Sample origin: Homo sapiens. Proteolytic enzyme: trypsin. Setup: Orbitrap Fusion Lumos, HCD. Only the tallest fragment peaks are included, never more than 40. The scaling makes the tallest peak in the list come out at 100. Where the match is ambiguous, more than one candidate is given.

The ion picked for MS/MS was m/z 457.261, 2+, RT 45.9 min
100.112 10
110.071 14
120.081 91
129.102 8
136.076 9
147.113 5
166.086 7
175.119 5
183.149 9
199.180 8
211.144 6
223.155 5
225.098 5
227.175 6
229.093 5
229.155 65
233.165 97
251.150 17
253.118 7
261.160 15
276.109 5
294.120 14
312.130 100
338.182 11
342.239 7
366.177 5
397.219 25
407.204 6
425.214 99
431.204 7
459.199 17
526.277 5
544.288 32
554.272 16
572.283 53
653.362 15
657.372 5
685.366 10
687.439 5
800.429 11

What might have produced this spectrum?
LFSSHLPI
Estimated probability: 95%

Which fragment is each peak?
312.130: internal SSH | 425.214: internal SSHL | 233.165: a2 | 120.081: immonium F | 229.155: y2 | 572.283: b5 | 544.288: a5 | 459.199: internal FSSH | 251.150: internal HL | 554.272: b5-18 | 261.160: b2 | 653.362: y6 | 294.120: internal SSH-18 | 110.071: immonium H | 338.182: internal SHL | 800.429: y7 | 685.366: b6 | 342.239: y3 | 211.144: y2-18 | 657.372: a6 | 223.155: internal HL-28 | 225.098: internal SH

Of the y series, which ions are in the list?
y2, y3, y6 and y7.

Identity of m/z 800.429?
The peak at m/z 800.429 belongs to y7, i.e. the last 7 residues (FSSHLPI), charge 1+.